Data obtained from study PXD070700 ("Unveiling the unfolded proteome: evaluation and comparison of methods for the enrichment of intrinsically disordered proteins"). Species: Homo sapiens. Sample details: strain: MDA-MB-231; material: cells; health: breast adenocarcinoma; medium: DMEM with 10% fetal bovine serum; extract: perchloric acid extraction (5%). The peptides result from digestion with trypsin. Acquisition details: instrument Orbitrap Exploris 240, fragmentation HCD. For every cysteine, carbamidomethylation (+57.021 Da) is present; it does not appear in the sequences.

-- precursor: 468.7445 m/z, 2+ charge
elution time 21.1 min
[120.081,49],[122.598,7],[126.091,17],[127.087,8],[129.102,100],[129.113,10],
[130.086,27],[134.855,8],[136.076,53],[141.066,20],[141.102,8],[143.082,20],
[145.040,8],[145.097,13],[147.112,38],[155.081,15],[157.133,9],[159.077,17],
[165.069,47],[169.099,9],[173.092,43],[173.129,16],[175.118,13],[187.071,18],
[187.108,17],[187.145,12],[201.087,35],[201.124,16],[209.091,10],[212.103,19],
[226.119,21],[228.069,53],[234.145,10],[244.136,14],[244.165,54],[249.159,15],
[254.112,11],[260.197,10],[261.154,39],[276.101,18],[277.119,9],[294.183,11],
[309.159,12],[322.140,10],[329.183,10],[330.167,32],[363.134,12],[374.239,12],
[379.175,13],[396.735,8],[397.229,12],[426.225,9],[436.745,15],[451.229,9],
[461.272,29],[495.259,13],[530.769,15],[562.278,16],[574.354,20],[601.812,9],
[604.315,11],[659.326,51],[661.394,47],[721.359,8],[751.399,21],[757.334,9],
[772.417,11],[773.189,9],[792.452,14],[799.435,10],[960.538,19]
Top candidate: M[Oxidation]QSLSLNK
Posterior probability: 99%
Modifications: oxidation on M1 | Theoretical neutral mass: 935.4746 Da | Mass error: -0.2 ppm | Intensity explained: 27% | Backbone bonds with an ion: 6 of 7 | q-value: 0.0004 | From protein: 28 kDa heat- and acid-stable phosphoprotein (PDAP1, Q13442) | Position in protein: 174-181 | Species: Homo sapiens | Neutral mass: 935.474 Da | Order not fixed by the main ion series: M1-Q2
Fragment matches: 129.10 = y1-H2O+, 130.09 = y1-NH3+, 147.11 = y1+, 212.10 = b2-CH4SO+, 261.15 = y2+, 276.10 = b2+, 363.13 = b3+, 374.24 = y3+, 436.75 = parent-CH4SO++, 461.27 = y4+, 574.35 = y5+, 661.39 = y6+, 772.42 = y7-NH3+